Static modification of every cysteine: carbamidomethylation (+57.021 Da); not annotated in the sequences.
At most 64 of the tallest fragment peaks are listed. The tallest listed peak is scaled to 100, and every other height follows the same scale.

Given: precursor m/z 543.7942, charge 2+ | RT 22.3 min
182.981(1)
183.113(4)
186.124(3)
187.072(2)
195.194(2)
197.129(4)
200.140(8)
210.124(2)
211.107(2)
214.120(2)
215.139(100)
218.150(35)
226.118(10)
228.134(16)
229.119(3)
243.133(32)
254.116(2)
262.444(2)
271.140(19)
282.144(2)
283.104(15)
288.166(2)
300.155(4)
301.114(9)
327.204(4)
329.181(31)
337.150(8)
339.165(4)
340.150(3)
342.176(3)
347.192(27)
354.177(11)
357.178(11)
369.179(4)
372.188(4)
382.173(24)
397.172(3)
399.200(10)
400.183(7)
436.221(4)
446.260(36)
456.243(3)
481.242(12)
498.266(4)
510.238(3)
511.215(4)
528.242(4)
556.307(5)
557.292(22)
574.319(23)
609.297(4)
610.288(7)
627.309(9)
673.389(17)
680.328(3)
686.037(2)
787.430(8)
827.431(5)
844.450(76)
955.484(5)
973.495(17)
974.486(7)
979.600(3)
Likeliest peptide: LEGNVQVEAK (confidence 99%)
Formula: C46H79N13O17
Precursor error: +2.0 ppm
Backbone bonds with an ion: 8 of 9
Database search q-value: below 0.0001
Measured neutral mass: 1085.574 Da
Order taken from the database: A9-K10
Ion assignments: {"NV-CO internal": 186.124, "EG internal": 187.072, "y2-H2O": 200.140, "VE-H2O internal": 211.107, "NV internal": 214.120, "a2": 215.139, "y2": 218.150, "VQ internal": 228.134, "VE internal": 229.119, "b2": 243.133, "GNV internal": 271.140, "b3-H2O": 282.144, "EGN-H2O internal": 283.104, "b3": 300.155, "EGN internal": 301.114, "VQV internal": 327.204, "y3-H2O": 329.181, "QVE-H2O internal": 339.165, "NVQ internal": 342.176, "y3": 347.192, "QVE internal": 357.178, "b4-NH3": 397.172, "GNVQ internal": 399.200, "EGNV internal": 400.183, "y4": 446.260, "VQVE internal": 456.243, "y5-H2O": 556.307, "y5-NH3": 557.292, "y5": 574.319, "y6": 673.389, "y7": 787.430, "y8-NH3": 827.431, "y8": 844.450, "y9-H2O": 955.484, "y9": 973.495}

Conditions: Species sampled: Leishmania mexicana MHOM/GT/2001/U1103. The sample: strain: MHOM/GT/2001/U1103 Cas9 T7; material: flagellar skeletons (axonemes) of promastigotes; genotype: parental (Cas9 T7); extract: detergent- and salt-insoluble flagellar skeleton fraction. The enzyme used for digestion was trypsin. Note that the data were acquired on Q Exactive with HCD fragmentation.